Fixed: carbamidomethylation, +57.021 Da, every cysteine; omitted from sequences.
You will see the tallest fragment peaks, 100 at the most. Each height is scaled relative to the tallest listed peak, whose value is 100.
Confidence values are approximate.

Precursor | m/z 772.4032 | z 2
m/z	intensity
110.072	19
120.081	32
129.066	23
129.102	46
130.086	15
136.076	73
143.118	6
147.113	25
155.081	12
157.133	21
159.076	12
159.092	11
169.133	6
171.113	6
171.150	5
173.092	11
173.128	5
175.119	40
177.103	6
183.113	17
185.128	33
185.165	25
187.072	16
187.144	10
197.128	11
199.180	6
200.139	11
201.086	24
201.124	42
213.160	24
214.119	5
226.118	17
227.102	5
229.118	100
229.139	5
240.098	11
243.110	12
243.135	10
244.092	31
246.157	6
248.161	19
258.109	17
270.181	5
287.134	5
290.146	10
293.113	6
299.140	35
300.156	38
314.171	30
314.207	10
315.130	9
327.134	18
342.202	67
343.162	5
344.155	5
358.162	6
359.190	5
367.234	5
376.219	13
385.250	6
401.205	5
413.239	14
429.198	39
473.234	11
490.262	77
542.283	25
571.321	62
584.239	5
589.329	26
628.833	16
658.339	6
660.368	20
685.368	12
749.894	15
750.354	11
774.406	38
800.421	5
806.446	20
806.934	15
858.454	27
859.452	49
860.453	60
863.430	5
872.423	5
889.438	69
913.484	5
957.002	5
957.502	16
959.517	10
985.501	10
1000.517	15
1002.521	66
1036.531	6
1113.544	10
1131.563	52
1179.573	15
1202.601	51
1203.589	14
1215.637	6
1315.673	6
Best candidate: IDLAELDNAVNQTK (almost certain, 99%)
Modified residues: none | Formula: C65H110N18O25 | Calculated mass: 1542.7890 Da | Bonds covered: 12 of 13 | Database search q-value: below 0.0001 | From protein: Nucleotide-binding protein MXAN_1478 (MXAN_1478, Q1DC88) | Residues: 10-23 | Neutral mass: 1542.792 Da | Residues whose order the peaks leave open: I1-D2
Marked peaks:
229.118: b2
490.262: y4
889.438: y8
342.202: b3
1002.521: y9
571.321: y5-H2O
1131.563: y10
1202.601: y11
129.102: y1-H2O
201.124: a2
429.198: int(DLAE)
774.406: y7
300.156: int(DLA)
185.128: int(LA)
314.171: int(LAE)
589.329: y5
542.283: b5
147.113: y1
201.086: int(AE)
157.133: int(LA-CO)
660.368: y6
248.161: y2
130.086: y1-NH3
413.239: b4
376.219: y3
243.110: int(NQ)
473.234: y4-NH3
173.092: int(AE-CO)
1113.544: y10-H2O
985.501: y9-NH3
314.207: a3
243.135: int(EL)
1036.531: b10-H2O
658.339: y12^2
358.162: int(ELD)
143.118: int(AV-CO)
171.113: int(AV)
1315.673: y12
359.190: y3-NH3
214.119: int(VN)
344.155: int(NQT)
343.162: int(LDN)

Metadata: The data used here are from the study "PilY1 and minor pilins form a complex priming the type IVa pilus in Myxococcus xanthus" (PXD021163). Sample from Myxococcus xanthus DK 1622. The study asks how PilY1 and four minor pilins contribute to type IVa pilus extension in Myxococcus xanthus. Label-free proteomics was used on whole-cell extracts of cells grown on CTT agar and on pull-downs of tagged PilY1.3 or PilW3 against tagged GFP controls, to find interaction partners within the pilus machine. Enzymatic digestion was performed using trypsin. The mass spectrometer used for acquisition was Q Exactive.